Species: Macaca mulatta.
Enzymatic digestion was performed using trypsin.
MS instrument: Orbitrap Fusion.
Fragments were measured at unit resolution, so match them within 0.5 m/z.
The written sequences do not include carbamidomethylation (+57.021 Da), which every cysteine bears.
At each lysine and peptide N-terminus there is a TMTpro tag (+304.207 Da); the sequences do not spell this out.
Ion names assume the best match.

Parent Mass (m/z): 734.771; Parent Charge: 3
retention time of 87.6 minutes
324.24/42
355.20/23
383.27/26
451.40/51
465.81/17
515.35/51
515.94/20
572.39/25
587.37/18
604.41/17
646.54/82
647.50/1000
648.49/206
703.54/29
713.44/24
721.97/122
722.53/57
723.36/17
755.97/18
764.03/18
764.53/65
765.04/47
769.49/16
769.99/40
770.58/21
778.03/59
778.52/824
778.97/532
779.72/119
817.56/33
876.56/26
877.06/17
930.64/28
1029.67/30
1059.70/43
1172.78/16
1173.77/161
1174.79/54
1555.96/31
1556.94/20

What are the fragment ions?
y3++ = 324.24, y1 = 451.40, y7++ = 515.35, y8++ = 572.39, b3 = 604.41, y3 = 647.50, y3 isotope = 648.49, b4 = 703.54, b11++ = 721.97, b12++ = 778.52, b14++ = 876.56, b6 = 930.64, y7 = 1029.67, b7 = 1059.70, b8 = 1173.77, b8 isotope = 1174.79, b12 = 1555.96, b12 isotope = 1556.94

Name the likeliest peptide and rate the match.
TVVVNIENPDGIPVK
P(correct): 99%

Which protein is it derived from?
Complement C3 (C3, H9EXI6), residues 162 to 176; the same sequence is also encoded elsewhere (other genes: 1).

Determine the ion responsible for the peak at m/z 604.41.
For m/z 604.41, the assignment is b3: the first 3 residues (TVV), charge 1+.